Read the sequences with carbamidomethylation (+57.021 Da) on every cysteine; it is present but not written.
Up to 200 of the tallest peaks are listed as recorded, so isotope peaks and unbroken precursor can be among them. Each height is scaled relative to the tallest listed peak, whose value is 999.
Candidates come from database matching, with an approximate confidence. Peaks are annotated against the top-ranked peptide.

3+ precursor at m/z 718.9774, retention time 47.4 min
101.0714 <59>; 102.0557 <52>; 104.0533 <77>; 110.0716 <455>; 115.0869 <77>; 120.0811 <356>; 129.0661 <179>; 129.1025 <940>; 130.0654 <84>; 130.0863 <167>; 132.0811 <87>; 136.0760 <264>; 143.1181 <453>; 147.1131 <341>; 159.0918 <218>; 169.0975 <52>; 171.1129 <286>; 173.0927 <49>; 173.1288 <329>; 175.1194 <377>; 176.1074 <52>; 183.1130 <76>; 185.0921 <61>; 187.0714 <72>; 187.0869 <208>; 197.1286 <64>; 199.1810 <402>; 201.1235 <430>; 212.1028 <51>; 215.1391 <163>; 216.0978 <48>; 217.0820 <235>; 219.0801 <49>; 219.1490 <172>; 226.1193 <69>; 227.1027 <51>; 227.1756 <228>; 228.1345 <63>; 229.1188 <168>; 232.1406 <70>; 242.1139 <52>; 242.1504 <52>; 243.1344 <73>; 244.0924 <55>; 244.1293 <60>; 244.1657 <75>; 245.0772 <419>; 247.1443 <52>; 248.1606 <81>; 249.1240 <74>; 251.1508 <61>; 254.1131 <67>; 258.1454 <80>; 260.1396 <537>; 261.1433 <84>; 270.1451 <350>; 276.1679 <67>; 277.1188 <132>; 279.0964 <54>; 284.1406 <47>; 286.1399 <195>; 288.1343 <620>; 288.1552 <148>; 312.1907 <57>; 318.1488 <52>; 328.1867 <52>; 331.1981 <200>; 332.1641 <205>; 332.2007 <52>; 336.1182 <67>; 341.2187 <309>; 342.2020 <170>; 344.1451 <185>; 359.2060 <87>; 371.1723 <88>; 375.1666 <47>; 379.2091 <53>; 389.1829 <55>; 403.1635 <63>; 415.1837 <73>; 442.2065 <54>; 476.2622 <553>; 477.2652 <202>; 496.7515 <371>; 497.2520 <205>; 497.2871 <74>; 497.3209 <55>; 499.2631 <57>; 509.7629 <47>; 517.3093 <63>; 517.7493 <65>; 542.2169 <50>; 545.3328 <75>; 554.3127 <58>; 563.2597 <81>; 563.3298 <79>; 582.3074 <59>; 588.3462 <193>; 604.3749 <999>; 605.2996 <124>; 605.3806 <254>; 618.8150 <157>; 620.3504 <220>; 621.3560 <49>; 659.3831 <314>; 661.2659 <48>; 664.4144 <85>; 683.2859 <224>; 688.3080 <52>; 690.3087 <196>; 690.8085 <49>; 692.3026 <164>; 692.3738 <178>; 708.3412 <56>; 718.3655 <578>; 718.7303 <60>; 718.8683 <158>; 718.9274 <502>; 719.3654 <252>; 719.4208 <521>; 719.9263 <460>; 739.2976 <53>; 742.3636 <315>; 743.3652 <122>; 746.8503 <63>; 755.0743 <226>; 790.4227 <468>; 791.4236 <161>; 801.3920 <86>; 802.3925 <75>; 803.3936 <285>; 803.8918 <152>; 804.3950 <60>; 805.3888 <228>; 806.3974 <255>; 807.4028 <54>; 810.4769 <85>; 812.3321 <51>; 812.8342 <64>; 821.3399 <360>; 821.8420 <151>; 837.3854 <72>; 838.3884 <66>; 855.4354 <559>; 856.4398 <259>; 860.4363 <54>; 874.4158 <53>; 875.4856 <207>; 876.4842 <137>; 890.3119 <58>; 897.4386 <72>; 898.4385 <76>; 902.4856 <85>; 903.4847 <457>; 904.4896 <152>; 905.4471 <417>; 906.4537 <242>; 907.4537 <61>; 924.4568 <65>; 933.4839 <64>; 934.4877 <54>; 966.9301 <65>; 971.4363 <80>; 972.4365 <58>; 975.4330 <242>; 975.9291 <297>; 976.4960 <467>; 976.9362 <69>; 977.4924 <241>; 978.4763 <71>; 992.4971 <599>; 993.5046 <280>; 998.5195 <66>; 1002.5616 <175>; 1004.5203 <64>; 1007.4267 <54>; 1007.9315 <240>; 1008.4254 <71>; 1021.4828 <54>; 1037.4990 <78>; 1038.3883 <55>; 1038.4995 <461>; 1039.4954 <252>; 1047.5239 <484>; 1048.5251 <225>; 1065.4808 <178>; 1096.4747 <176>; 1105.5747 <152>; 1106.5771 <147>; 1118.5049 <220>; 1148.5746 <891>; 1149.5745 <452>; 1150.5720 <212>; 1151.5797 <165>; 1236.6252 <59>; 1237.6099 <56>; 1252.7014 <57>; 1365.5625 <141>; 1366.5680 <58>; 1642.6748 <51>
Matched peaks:
| m/z | ion |
|---|---|
| 175.1194 | y1 |
| 232.1406 | y2 |
| 379.2091 | y3 |
| 476.2622 | y4 |
| 605.2996 | y5 |
| 742.3636 | y6 |
| 971.4363 | y8 |
| 1118.5049 | y9 |
| 1365.5625 | y11 |
| 683.2859 | y11^2 |
| 821.3399 | y13^2 |
| 171.1129 | b2 |
| 286.1399 | b3 |
| 415.1837 | b4 |
| 739.2976 | y12-NH3^2 |
| 812.3321 | y13-H2O^2 |
| 812.8342 | y13-NH3^2 |
| 143.1181 | a2 |
| 258.1454 | a3 |
| 102.0557 | immonium E |
| 110.0716 | immonium H |
| 120.0811 | immonium F |
| 477.2652 | y4 iso1 |
| 743.3652 | y6 iso1 |
| 821.8420 | y13^2 iso1 |
| 972.4365 | y8 iso1 |
| 1366.5680 | y11 iso1 |
Candidates, best first:
* AVDEVFESCFNDHEPFGR, probability 0.99
Calculated monoisotopic mass: 2153.9113 Da
Precursor mass error: -0.4 ppm
Intensity explained: 15%
Bond coverage: 13 of 17
Taxon: Homo sapiens
Residues the ladder does not order: A1-V2, F6-E7, S8-C9, N11-D12

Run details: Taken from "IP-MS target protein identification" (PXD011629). Sample conditions: material: SDS-PAGE gel band of immunoprecipitate; treatment: immunoprecipitation with monoclonal antibody; extract: antibody pull-down, in-gel digest. Enzyme: trypsin. Fragmentation used: HCD.